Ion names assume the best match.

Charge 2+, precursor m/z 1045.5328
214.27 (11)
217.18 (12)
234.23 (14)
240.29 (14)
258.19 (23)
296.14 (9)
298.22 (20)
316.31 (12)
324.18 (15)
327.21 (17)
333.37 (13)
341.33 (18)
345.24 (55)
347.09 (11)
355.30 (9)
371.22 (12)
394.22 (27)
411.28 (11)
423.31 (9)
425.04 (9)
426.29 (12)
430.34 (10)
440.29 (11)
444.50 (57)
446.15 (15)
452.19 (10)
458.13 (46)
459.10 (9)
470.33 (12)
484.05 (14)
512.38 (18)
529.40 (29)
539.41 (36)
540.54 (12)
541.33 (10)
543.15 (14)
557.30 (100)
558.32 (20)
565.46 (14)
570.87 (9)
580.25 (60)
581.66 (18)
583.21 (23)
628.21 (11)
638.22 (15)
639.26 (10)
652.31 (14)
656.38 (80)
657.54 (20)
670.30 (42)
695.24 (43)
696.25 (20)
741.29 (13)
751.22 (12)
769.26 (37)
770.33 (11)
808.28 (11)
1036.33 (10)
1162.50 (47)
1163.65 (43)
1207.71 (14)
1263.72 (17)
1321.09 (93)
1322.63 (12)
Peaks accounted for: y_2 +SK 234.23 | y_3 +C(cam) 394.22 | y_4 +W 580.25 | y_5 +D 695.24 | y_6 +L 808.28 | y_10 1162.50 | b_3 +VSE 316.31 | b_4 +Q 444.50 | b_5 +I 557.30 | b_6 +V 656.38 | b_7 +I 769.26 | y_2-NH3 217.18 | b_3-H2O 298.22 | b_4-H2O 426.29 | b_5-H2O 539.41 | b_6-H2O 638.22 | a_5 529.40 | y_11 or b_13-H2O 1263.72 | precursor-H2O(2+) 1036.33 | b_5-H2O iso1 540.54 | b_5 iso1 558.32 | b_6 iso1 657.54 | y_5 iso1 696.25 | b_7 iso1 770.33 | y_10 iso1 1163.65
Likeliest peptide: VSEQIVIGTPGTVLDWC(cam)SK selected as M+1
How sure: 0.90
Other candidates: n/a
Modified residues: carbamidomethylation on C17
Monoisotopic mass: 2088.0561 Da
Intensity explained: 53%
Cleavages seen: 11 of 18
Neutral mass: 2089.051 Da (M+1 peak)

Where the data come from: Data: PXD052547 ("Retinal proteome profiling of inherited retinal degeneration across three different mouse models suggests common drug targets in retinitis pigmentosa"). Organism of origin: Mus musculus. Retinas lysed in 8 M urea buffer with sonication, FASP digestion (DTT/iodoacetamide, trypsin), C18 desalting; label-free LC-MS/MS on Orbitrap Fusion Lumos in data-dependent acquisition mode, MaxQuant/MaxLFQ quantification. Experimental condition: material: retina; genotype: RhoP23H/WT heterozygous; health: retinitis pigmentosa model (autosomal dominant). Protease used: trypsin. Spectra were recorded on Orbitrap Fusion Lumos using HCD fragmentation. Expect fragment mass errors of up to 0.5 m/z.